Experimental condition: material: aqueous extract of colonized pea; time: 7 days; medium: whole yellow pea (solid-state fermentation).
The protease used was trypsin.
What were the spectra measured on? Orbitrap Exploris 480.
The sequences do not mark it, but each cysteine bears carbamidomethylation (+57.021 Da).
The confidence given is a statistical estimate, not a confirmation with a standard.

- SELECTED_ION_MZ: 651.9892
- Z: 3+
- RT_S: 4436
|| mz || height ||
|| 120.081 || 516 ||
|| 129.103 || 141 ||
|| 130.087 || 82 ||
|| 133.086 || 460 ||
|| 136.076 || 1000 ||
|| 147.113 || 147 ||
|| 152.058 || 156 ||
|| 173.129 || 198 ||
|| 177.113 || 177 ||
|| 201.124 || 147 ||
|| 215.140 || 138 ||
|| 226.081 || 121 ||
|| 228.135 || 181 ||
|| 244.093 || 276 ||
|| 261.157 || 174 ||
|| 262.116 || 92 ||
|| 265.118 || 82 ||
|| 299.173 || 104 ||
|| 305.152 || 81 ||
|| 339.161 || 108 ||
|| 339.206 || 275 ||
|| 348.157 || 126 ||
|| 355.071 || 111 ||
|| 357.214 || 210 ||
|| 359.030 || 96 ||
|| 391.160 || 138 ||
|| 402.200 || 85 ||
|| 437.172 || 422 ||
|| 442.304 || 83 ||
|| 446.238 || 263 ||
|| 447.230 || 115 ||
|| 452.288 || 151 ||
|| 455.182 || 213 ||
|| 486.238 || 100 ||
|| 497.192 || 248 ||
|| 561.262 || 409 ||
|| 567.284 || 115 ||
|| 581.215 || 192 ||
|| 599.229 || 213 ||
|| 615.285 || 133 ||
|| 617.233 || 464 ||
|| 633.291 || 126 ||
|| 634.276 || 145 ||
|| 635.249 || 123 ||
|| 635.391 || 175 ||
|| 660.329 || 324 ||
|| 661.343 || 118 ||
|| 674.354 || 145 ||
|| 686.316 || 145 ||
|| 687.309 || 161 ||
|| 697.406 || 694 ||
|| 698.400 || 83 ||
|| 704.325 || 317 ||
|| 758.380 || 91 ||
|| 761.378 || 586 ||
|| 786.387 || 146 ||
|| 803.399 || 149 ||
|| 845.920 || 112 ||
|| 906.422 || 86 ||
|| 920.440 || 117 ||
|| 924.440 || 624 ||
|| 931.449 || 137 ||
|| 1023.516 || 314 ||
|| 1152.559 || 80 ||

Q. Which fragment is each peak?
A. imm Y (136.076); y8 (924.440); y7 (761.378); imm F (120.081); y5 (561.262); y6 (660.329); b6 (704.325); y9 (1023.516); b2 (244.093); y4 (446.238); int TV-CO (173.129); int NL (228.135); y2 (261.157); b6-NH3 (687.309); b7 (803.399); int TV (201.124); y1 (147.113); b6-H2O (686.316); y1-H2O (129.103); b8 (931.449); b5-H2O (615.285); b5 (633.291); int FEA (348.157); b2-H2O (226.081); y12++ (661.343); y10-H2O++ (567.284); b3-H2O (339.161); int AVQ (299.173); b4-H2O (486.238); y8-H2O (906.422); y1-NH3 (130.087); int YT (265.118)

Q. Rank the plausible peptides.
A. ENLFEAVQVYTVDGQNK
Confidence: 0.99
Close rivals: none in contention